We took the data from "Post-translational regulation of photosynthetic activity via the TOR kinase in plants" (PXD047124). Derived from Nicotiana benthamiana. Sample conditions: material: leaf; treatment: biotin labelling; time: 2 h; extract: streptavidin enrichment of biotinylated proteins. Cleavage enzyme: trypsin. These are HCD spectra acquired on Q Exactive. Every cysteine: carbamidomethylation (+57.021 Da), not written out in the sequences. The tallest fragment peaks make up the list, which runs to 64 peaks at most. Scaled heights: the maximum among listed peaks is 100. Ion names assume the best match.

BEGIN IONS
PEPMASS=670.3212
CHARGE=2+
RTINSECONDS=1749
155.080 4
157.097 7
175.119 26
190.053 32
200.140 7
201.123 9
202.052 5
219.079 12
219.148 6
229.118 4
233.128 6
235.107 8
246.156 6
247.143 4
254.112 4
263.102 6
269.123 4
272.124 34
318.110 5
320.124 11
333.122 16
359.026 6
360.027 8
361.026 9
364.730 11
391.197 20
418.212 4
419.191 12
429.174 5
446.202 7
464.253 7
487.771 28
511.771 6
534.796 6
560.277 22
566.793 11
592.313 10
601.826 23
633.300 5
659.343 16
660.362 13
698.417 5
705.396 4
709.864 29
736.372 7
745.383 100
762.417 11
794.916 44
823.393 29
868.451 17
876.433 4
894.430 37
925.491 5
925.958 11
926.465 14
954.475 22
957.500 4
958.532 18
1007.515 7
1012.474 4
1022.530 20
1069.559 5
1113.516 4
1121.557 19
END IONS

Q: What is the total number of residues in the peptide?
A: 11 amino acid residues.

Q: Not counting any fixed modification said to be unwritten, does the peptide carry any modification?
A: The answer is yes: acetylation on the N-terminus, oxidation on M1 and oxidation on M9.

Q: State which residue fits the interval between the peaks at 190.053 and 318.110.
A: Difference 128.057, in line with glutamine (Q) (residue mass 128.059).

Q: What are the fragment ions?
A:
190.053  b1
254.112  b2-CH4SO
318.110  b2
333.122  internal QGM[Oxidation]
446.202  internal QPYG
464.253  y4
511.771  y9 2+
592.313  y5
698.417  y7-CH4SO
705.396  y6
745.383  y7-NH3
762.417  y7
925.491  y8
958.532  y9-CH4SO
1022.530  y9

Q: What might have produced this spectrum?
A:
- [Acetyl]-M[Oxidation]QPYGIQGM[Oxidation]LK (prob. 99%)